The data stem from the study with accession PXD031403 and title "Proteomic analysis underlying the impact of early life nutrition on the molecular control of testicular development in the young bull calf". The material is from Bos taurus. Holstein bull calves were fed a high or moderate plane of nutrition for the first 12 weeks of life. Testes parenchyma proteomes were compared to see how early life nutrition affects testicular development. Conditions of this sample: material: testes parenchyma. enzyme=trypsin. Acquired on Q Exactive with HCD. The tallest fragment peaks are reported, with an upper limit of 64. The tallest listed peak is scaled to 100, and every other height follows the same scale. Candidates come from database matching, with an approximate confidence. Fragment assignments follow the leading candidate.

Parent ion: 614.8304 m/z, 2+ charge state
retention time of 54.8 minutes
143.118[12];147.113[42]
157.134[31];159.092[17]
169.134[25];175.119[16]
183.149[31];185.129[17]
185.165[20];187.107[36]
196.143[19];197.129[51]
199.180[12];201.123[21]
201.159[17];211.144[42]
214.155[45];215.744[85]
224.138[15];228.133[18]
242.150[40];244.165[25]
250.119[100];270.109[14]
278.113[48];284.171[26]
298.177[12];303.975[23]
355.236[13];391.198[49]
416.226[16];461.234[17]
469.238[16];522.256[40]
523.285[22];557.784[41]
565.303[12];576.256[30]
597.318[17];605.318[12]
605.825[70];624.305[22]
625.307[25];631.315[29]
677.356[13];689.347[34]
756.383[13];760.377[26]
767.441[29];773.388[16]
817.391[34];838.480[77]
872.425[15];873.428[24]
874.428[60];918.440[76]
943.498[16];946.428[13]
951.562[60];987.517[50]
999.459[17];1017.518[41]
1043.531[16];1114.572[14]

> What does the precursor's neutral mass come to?
Subtract 1.00728 from the m/z and multiply the result by 2: 1227.646 Da.

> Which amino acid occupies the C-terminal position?
Lysine [K].

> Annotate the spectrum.
147.113  y1 +K
461.234  y4 +ENA
576.256  y5 +D
689.347  y6 +L
760.377  y7 +A
874.428  y8 +N
987.517  y9 +L
242.150  b2 +QL
355.236  b3 +L
201.123  y2-17
224.138  b2-18
523.285  b5-17
214.155  a2
605.825  prec-18(2+)

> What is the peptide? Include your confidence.
QLLNALDENAK 99%

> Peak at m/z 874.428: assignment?
m/z 874.428, ion y8, the last 8 residues (NALDENAK), charge 1+.

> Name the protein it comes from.
Shootin-1 (SHTN1, A0A3Q1MCX8), residues 261 to 271.

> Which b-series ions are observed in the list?
b2 and b3.

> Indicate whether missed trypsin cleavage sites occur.
Missed sites: 0.